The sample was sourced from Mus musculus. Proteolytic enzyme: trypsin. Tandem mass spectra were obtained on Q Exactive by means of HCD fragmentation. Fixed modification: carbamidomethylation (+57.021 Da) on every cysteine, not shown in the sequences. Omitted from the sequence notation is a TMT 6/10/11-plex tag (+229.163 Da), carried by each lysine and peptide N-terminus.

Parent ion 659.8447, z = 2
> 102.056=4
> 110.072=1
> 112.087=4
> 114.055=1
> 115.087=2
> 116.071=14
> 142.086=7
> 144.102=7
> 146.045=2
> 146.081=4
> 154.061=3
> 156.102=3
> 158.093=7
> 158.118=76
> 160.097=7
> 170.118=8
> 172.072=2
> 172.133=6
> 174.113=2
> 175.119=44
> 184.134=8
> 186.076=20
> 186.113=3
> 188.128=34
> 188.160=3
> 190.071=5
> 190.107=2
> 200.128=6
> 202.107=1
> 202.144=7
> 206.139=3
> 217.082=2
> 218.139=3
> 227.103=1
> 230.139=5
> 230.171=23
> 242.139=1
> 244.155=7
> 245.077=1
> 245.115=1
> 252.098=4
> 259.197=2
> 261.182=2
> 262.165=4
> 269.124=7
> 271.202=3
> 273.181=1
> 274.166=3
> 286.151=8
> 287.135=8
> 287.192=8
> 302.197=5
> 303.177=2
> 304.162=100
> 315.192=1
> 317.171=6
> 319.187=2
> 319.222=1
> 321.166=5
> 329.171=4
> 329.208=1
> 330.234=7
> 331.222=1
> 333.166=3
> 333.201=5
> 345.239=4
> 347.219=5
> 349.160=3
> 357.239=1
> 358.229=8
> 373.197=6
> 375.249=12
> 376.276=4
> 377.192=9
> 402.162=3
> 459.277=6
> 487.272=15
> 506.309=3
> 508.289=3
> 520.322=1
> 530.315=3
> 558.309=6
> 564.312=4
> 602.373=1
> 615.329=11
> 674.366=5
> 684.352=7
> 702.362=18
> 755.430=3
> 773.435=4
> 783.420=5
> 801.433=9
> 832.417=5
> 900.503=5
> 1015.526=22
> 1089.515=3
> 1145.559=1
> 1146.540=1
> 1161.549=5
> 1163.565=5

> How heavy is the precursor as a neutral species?
The value is 1317.675 Da, the product of (m/z − 1.00728) and 2.

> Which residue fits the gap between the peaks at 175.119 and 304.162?
The distance between the peaks is 129.043, which fits the residue mass of glutamate (E), 129.043.

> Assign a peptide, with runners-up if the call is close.
GAEAGSVVDER
Assignment confidence: 0.99

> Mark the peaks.
| m/z | ion |
|---|---|
| 102.056 | E immonium |
| 112.087 | R-NH3 immonium |
| 158.093 | y1-NH3 |
| 175.119 | y1 |
| 217.082 | internal DE-CO |
| 230.171 | tag ion |
| 245.077 | internal DE |
| 259.197 | a1 |
| 286.151 | y2-H2O |
| 287.135 | y2-NH3 |
| 287.192 | b1 |
| 304.162 | y2 |
| 330.234 | a2 |
| 358.229 | b2 |
| 402.162 | y3-NH3 |
| 459.277 | a3 |
| 487.272 | b3 |
| 530.315 | a4 |
| 558.309 | b4 |
| 615.329 | b5 |
| 674.366 | a6 |
| 684.352 | b6-H2O |
| 702.362 | b6 |
| 773.435 | a7 |
| 783.420 | b7-H2O |
| 801.433 | b7 |
| 832.417 | y8 |
| 900.503 | b8 |
| 1015.526 | b9 |

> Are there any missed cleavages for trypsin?
No missed cleavages.

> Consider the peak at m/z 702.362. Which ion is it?
m/z 702.362 is assigned as b6, that is, the first 6 residues (GAEAGS), charge 1+.